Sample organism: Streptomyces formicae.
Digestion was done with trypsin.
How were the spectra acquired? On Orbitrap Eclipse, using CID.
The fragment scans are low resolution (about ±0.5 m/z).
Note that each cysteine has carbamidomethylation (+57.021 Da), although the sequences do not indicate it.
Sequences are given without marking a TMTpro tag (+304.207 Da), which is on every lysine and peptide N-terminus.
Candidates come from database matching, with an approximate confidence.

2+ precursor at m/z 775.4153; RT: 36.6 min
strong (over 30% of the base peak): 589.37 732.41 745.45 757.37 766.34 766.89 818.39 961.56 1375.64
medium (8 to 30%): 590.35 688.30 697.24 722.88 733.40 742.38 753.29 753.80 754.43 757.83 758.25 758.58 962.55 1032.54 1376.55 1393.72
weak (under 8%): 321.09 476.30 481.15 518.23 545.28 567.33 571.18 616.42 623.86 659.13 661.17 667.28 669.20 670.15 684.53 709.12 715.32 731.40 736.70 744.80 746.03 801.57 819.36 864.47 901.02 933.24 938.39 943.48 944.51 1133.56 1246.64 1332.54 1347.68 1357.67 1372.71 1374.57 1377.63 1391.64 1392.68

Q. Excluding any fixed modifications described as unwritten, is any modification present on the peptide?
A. No, nothing to report.

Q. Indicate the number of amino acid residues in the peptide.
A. 11 residues in total.

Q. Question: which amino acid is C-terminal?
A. R, that is, arginine.

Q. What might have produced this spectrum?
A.
1. GRVDNDATLER (99%)

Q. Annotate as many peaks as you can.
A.
b6: 961.56
y5: 589.37
b4: 732.41
y7: 818.39
p-H2O^2: 766.34
b10: 1375.64
b6 13C: 962.55
y9 or b7: 1032.54
b10^2: 688.30
b10 13C: 1376.55
b4 13C: 733.40
y5 13C: 590.35
b9: 1246.64
b4-NH3: 715.32
b6-H2O: 943.48
y7 13C: 819.36
b8: 1133.56
b10-H2O: 1357.67
a10: 1347.68

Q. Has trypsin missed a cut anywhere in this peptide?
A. Yes, 1: after R2.

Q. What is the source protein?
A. Delta-aminolevulinic acid dehydratase (hemB, A0ABY3WFY4), residues 144 to 154; it is shared, with other genes numbering 1.

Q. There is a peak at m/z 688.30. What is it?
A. At m/z 688.30 the ion is b10^2, which denotes the first 10 residues (GRVDNDATLE), charge 2+.

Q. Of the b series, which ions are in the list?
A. b4, b6, b8, b9 and b10.